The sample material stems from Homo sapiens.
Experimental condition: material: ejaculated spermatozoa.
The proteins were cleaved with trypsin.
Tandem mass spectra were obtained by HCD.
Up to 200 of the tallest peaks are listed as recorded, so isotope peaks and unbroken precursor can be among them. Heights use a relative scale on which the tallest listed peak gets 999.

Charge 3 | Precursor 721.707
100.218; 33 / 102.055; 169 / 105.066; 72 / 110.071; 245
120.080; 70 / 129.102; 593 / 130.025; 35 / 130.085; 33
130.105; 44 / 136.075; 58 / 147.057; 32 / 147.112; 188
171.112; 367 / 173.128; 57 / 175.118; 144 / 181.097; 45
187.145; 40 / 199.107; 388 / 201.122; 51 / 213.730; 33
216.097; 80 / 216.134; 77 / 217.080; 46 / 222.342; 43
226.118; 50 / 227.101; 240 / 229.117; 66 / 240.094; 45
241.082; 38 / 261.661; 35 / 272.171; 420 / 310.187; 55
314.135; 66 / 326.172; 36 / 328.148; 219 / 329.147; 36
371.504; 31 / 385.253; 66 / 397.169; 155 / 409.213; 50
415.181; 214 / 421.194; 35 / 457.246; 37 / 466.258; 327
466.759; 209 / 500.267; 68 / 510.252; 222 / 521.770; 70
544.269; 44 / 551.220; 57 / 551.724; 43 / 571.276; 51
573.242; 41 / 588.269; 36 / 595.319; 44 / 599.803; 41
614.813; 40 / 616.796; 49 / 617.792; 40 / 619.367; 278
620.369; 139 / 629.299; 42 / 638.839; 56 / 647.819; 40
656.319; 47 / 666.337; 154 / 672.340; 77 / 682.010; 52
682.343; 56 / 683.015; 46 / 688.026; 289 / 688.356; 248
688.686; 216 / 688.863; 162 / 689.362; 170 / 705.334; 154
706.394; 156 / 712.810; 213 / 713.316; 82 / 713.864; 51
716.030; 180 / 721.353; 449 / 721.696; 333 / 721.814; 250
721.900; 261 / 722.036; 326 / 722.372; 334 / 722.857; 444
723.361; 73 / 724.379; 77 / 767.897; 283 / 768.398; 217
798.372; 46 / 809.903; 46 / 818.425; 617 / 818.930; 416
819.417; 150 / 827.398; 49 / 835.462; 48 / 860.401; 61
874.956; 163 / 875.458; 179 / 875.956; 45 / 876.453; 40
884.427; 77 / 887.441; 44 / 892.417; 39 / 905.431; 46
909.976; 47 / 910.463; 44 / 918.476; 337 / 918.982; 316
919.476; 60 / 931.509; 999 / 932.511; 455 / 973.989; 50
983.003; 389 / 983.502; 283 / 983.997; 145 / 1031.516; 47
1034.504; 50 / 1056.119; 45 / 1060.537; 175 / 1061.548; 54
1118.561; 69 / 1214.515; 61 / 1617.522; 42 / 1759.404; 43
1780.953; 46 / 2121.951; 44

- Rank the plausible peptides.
  TPESITSATSKEPQSPHLPR [0.99]

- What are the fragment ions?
  102.055 imm(E), 110.071 imm(H), 171.112 a2, 173.128 internal SI-CO, 175.118 y1, 181.097 b2-H2O, 199.107 b2, 201.122 internal SI, 216.097 internal QS, 216.134 internal SK, 217.080 internal ES, 226.118 internal PQ, 227.101 internal PE, 261.661 y4++, 272.171 y2, 310.187 y5++, 314.135 internal PES, 328.148 b3, 385.253 y3, 397.169 b4-H2O, 409.213 y7-NH3++, 415.181 b4, 457.246 y8-H2O++, 466.258 y8++, 466.759 y8++ isotope, 510.252 b5-H2O, 521.770 y9-H2O++, 616.796 b12++, 619.367 y5, 620.369 y5 isotope, 629.299 b6, 656.319 b13-H2O++, 706.394 y6, 716.030 precursor-NH3+++, 724.379 y13++, 767.897 y14++, 768.398 y14++ isotope, 809.903 y15-NH3++, 818.425 y15++, 818.930 y15++ isotope, 874.956 y16++, 875.458 y16++ isotope, 875.956 y16++ 2nd isotope, 876.453 y16++ 3rd isotope, 909.976 y17-NH3++, 918.476 y17++, 918.982 y17++ isotope, 919.476 y17++ 2nd isotope, 931.509 y8, 932.511 y8 isotope, 973.989 y18-H2O++, 983.003 y18++, 983.502 y18++ isotope, 983.997 y18++ 2nd isotope, 1031.516 y19++, 1060.537 y9, 1061.548 y9 isotope

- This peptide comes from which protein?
  Testis-expressed protein 36 (TEX36, Q5VZQ5), residues 27 to 46.